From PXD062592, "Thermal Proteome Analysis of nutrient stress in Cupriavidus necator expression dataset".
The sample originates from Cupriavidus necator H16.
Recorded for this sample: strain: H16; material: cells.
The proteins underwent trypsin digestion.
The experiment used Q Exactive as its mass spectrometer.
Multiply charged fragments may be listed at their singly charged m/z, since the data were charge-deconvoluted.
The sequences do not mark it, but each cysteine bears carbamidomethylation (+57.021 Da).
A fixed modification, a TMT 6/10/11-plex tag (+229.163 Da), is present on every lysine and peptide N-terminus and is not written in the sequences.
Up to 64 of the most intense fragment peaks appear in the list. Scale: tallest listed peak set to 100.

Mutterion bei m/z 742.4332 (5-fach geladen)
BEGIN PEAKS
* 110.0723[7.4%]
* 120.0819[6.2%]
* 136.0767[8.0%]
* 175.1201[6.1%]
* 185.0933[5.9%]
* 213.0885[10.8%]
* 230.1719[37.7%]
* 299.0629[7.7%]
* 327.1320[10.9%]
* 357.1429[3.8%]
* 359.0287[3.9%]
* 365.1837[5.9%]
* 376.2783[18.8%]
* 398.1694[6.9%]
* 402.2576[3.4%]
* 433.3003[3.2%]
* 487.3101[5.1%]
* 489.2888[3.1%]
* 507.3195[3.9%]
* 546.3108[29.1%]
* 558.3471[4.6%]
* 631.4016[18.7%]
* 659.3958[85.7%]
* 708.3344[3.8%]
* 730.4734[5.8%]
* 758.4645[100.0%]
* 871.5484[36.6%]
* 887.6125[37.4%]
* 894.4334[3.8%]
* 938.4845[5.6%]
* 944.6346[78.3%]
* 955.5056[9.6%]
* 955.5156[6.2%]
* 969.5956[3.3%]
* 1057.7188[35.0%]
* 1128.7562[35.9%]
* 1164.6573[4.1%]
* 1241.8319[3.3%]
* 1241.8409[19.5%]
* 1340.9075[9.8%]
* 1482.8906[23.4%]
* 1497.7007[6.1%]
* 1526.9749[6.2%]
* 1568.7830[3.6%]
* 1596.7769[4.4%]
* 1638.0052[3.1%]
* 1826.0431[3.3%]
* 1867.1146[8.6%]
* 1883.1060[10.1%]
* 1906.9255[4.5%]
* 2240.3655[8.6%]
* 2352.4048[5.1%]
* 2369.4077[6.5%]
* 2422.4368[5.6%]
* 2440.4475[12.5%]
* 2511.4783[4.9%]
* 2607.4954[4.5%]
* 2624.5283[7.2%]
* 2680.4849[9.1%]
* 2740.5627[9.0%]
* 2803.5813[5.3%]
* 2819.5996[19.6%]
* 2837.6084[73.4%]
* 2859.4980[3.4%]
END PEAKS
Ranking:
1. TASGIVIPDNAAEKP(+15.99)DQGEVLAIGPGKK 0.70
Observed mass: 3707.130 Da
Fragment assignments:
376.2783,y1
887.6125,y4
944.6346,y5
1057.7188,y6
1128.7562,y7
1241.8319,y8
1340.9075,y9
1526.9749,y11
1883.1060,y14
2240.3655,y15
2369.4077,y16
2440.4475,y17
2511.4783,y18
2740.5627,y20
2837.6084,y21
402.2576,b2
489.2888,b3
546.3108,b4
659.3958,b5
758.4645,b6
871.5484,b7
1826.0431,b14
1638.0052,y12-NH3
2422.4368,y17-H2O
2819.5996,y21-H2O
631.4016,a5
730.4734,a6
185.0933,internal PD-CO
213.0885,internal PD
327.1320,internal PDN
357.1429,internal P(+15.99)DQ
398.1694,internal PDNA
487.3101,internal EK
558.3471,internal AEK
230.1719,cleaved tag